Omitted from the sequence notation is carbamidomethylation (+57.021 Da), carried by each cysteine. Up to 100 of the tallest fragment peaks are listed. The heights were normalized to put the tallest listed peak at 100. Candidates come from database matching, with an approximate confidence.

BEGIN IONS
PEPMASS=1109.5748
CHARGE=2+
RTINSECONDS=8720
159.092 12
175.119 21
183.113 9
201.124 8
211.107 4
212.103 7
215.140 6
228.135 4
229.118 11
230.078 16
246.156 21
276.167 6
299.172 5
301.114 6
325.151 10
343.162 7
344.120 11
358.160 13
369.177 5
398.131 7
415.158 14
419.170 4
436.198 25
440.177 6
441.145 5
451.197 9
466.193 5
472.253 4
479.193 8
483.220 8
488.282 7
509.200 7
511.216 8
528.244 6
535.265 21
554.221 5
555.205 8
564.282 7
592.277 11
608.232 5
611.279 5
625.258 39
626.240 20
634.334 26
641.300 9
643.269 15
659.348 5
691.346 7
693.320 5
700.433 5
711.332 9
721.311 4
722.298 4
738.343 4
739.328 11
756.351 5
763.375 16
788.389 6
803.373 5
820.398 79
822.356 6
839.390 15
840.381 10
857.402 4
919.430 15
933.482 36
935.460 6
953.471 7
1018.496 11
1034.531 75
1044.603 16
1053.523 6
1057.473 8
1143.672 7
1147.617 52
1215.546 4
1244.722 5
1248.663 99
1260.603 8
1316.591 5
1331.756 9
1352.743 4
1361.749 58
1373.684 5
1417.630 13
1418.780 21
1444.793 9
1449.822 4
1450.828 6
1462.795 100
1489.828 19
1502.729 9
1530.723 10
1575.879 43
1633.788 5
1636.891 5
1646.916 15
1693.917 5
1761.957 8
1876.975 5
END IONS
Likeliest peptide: EVNDNALTLTLTIGEVVCTR
Confidence in the match: 0.99
PTMs: only the fixed ones; Calculated mass: 2217.1311 Da; Explained intensity: 67%; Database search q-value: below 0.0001; Protein's organism: Dicentrarchus labrax; Neutral mass: 2217.135 Da
Fragment ions: 175.119 = y1+, 276.167 = y2+, 436.198 = y3+, 535.265 = y4+, 634.334 = y5+, 763.375 = y6+, 820.398 = y7+, 933.482 = y8+, 1034.531 = y9+, 1147.617 = y10+, 1248.663 = y11+, 1361.749 = y12+, 1462.795 = y13+, 1575.879 = y14+, 1646.916 = y15+, 229.118 = b2+, 343.162 = b3+, 643.269 = b6+, 756.351 = b7+, 857.402 = b8+, 419.170 = y3-NH3+, 803.373 = y7-NH3+, 1444.793 = y13-H2O+, 211.107 = b2-H2O+, 325.151 = b3-H2O+, 440.177 = b4-H2O+, 554.221 = b5-H2O+, 555.205 = b5-NH3+, 625.258 = b6-H2O+, 626.240 = b6-NH3+, 738.343 = b7-H2O+, 739.328 = b7-NH3+, 839.390 = b8-H2O+, 840.381 = b8-NH3+, 1053.523 = b10-H2O+, 201.124 = a2+, 215.140 = int(LT), 230.078 = int(ND), 299.172 = int(NAL), 301.114 = int(DNA), 344.120 = int(NDN), 415.158 = int(NDNA)

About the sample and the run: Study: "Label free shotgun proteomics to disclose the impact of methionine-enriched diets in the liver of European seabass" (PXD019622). Source organism: Dicentrarchus labrax. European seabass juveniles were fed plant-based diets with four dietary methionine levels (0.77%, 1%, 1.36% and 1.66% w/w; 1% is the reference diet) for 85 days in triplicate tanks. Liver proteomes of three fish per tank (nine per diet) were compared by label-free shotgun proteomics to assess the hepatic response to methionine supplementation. Digestion protease: trypsin. Source instrument: Q Exactive.